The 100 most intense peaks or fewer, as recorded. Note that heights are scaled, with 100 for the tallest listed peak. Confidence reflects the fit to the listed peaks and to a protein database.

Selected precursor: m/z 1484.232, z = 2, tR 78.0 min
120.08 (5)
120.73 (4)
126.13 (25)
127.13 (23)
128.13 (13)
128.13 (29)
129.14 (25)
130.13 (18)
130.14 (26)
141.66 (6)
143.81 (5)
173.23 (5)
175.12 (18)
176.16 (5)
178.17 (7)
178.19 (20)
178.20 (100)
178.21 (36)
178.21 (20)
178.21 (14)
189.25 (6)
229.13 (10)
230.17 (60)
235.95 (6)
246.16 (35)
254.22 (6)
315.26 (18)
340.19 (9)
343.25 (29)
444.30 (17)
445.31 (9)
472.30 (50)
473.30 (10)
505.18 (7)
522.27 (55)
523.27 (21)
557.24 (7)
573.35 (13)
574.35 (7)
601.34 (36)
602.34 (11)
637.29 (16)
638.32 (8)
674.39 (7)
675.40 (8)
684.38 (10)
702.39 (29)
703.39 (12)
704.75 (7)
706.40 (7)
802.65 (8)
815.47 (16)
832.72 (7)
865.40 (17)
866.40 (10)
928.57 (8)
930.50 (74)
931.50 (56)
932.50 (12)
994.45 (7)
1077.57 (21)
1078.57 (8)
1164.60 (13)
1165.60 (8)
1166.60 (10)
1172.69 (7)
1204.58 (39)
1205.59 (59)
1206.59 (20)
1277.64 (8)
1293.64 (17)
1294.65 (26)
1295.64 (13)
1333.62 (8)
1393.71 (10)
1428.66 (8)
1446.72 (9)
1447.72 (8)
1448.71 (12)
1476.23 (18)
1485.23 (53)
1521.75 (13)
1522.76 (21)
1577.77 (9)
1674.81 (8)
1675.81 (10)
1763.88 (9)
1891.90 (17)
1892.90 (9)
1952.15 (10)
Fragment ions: 175.12 y1 +R; 246.16 y2 +A; 522.27 y4 +FE; 637.29 y5 +D; 865.40 y7 +VE; 994.45 y8 +E; 1204.58 y10 +PI; 1333.62 y11 +E; 1446.72 y12 +L; 1674.81 y14 +VE; 343.25 b1 +[+229.1629]-L; 472.30 b2 +E; 601.34 b3 +E; 702.39 b4 +T; 815.47 b5 +L; 930.50 b6 +D; 1077.57 b7 +F; 1164.60 b8 +S; 1293.64 b9 +E; 1521.75 b11 +VE; 1763.88 b13 +LE; 229.13 y2-17; 684.38 b4-18; 315.26 a1; 444.30 a2; 573.35 a3; 674.39 a4; 340.19 int LEP; 120.08 immonium F; 230.17 whole tag; 126.13 tag reporter; 127.13 tag reporter; 128.13 tag reporter; 128.13 tag reporter; 129.14 tag reporter; 130.13 tag reporter; 130.14 tag reporter; 445.31 a2 isotope; 473.30 b2 isotope; 523.27 y4 isotope; 574.35 a3 isotope; 602.34 b3 isotope; 703.39 b4 isotope; 866.40 y7 isotope; 931.50 b6 isotope; 932.50 b6 2nd isotope; 1078.57 b7 isotope; 1165.60 b8 isotope; 1166.60 b8 2nd isotope; 1294.65 b9 isotope; 1295.64 b9 2nd isotope; 1447.72 y12 isotope; 1522.76 b11 isotope; 1675.81 y14 isotope
Likeliest peptide: [+229.1629]-LEETLDFSEVELEPIEVEDFEAR
Confidence: near certain
Competing matches: none in contention
Chemical formula: C129[13C]4H204N27[15N]O48; Calculated mass: 2966.4487 Da; Share of listed intensity explained: 66%; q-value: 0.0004; Protein match: E3 ubiquitin-protein ligase AMFR (Amfr, Q9R049); Position in protein: 545-567

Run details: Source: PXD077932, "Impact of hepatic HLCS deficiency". Sample origin: Mus musculus. The sample: run type: fraction series; material: liver; genotype: Hlcs floxed; time: 24 h fasted; tmt mix: eGFP-injected control and iCre-injected Hlcs liver knockout; fraction: 20. The digest was prepared with trypsin. The spectra come from Orbitrap Fusion Lumos, and fragmentation was by HCD.